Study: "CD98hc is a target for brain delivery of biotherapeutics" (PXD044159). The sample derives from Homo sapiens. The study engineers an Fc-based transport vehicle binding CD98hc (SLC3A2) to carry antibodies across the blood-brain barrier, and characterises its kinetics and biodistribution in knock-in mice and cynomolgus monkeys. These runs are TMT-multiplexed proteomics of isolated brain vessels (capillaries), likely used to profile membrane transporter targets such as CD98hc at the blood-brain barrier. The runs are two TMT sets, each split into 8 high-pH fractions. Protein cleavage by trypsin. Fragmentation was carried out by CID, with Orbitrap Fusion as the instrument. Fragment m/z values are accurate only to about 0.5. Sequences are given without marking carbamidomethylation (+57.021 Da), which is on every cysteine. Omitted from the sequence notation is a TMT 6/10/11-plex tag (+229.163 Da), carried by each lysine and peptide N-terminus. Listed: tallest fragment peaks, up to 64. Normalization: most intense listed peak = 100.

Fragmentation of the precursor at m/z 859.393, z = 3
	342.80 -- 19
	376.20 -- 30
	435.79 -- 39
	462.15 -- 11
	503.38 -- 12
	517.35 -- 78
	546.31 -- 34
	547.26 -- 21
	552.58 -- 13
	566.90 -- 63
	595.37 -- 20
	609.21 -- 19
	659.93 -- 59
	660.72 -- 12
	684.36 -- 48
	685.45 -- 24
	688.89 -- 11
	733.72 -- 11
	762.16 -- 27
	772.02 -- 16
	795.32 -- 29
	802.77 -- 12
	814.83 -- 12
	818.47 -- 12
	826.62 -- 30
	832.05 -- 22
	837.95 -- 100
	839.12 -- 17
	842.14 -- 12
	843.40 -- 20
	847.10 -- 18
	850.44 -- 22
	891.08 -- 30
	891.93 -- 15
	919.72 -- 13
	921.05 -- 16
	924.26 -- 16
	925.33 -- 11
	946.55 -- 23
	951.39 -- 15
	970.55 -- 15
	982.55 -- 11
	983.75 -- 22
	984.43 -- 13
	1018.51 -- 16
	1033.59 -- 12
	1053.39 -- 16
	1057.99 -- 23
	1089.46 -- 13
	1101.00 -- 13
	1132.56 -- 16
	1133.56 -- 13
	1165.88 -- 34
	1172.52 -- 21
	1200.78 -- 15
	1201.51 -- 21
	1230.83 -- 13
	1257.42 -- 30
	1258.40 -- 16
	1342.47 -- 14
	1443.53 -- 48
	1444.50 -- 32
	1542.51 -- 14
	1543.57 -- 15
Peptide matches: unassigned
Measured neutral mass: 2575.157 Da